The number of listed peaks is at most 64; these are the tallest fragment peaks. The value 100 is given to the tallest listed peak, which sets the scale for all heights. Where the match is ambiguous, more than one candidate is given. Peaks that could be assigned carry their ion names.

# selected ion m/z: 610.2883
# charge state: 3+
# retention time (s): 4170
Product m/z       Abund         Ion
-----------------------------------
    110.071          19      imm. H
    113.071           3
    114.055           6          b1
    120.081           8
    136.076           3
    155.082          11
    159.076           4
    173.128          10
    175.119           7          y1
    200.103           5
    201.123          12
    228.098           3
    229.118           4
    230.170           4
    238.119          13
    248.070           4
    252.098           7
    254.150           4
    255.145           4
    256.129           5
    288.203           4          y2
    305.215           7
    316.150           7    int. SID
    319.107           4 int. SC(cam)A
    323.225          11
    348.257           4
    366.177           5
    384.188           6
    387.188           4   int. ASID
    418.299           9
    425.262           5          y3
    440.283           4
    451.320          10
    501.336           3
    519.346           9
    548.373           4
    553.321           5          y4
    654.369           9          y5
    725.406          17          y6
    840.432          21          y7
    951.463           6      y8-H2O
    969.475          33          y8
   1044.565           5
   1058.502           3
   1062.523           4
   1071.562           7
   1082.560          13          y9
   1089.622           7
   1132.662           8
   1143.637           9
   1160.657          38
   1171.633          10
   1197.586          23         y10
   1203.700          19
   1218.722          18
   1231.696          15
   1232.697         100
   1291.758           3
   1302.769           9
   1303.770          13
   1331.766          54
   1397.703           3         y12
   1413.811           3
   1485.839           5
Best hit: (ac)-ASC(cam)ASIDIEDATQHLR (prob. 99%)
Molecular formula: C74H121N23O29S; Precursor error: +0.5 ppm; Backbone bonds with an ion: 12 of 15; Protein's organism: Rattus norvegicus; Residues the ladder does not order: S2-A4, S5-I6

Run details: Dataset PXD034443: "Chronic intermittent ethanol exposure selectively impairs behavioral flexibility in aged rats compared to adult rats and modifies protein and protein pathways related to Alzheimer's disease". The specimen is from Rattus norvegicus. Sample conditions: material: hippocampus; time: aged (70 weeks old at start); tmt mix: ethanol gavage and water gavage rats; fraction: 5. Enzyme used for proteolysis: trypsin. MS/MS acquired on Q Exactive HF.